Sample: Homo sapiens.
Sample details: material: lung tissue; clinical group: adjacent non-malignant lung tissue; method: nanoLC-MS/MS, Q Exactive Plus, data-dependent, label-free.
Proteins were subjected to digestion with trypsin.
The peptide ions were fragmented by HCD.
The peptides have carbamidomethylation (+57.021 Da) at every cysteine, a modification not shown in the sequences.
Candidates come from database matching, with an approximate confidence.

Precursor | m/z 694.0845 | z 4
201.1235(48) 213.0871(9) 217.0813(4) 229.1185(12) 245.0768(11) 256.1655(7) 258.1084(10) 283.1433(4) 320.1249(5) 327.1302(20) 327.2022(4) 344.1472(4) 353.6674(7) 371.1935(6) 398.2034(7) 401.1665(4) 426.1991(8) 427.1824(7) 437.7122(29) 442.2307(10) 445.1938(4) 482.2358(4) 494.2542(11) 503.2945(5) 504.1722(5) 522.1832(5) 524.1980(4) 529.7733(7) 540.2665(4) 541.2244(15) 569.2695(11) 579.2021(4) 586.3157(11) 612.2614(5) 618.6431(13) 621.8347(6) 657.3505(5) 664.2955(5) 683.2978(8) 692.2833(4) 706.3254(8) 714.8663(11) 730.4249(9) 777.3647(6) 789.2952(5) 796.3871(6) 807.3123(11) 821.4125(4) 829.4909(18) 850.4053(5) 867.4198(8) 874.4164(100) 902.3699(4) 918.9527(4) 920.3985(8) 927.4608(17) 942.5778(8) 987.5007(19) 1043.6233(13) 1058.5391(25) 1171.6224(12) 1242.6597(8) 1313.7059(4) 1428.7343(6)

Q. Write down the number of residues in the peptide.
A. 27 residues.

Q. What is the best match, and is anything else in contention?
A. N[+0.9840]ISDGFDGIPDNVDAALALPAHSYSGR, secure

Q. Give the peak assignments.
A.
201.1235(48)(a2) 213.0871(9)(int. PD) 217.0813(4)(unknown) 229.1185(12)(b2) 245.0768(11)(unknown) 256.1655(7)(int. AAL) 258.1084(10)(int. DAA) 283.1433(4)(unknown) 320.1249(5)(int. DGF) 327.1302(20)(int. PDN) 327.2022(4)(int. AALA) 344.1472(4)(unknown) 353.6674(7)(y6^2) 371.1935(6)(int. DAAL) 398.2034(7)(unknown) 401.1665(4)(unknown) 426.1991(8)(int. PDNV) 427.1824(7)(unknown) 437.7122(29)(y8^2) 442.2307(10)(unknown) 445.1938(4)(unknown) 482.2358(4)(y4) 494.2542(11)(y9^2) 503.2945(5)(unknown) 504.1722(5)(unknown) 522.1832(5)(unknown) 524.1980(4)(unknown) 529.7733(7)(y10^2) 540.2665(4)(unknown) 541.2244(15)(int. PDNVD) 569.2695(11)(y5) 579.2021(4)(unknown) 586.3157(11)(y11^2) 612.2614(5)(int. PDNVDA) 618.6431(13)(y18^3) 621.8347(6)(y12^2) 657.3505(5)(y13^2) 664.2955(5)(unknown) 683.2978(8)(unknown) 692.2833(4)(unknown) 706.3254(8)(y6) 714.8663(11)(y14^2) 730.4249(9)(unknown) 777.3647(6)(y7) 789.2952(5)(unknown) 796.3871(6)(unknown) 807.3123(11)(b8) 821.4125(4)(unknown) 829.4909(18)(unknown) 850.4053(5)(unknown) 867.4198(8)(unknown) 874.4164(100)(y8) 902.3699(4)(unknown) 918.9527(4)(y18-NH3^2) 920.3985(8)(b9) 927.4608(17)(y18^2) 942.5778(8)(unknown) 987.5007(19)(y9) 1043.6233(13)(unknown) 1058.5391(25)(y10) 1171.6224(12)(y11) 1242.6597(8)(y12) 1313.7059(4)(y13) 1428.7343(6)(y14)

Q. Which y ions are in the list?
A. y4, y5, y6, y7, y8, y9, y10, y11, y12, y13, y14 and y18.

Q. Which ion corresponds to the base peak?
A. m/z 874.4164 is identified as y8, representing the last 8 residues (PAHSYSGR), charge 1+.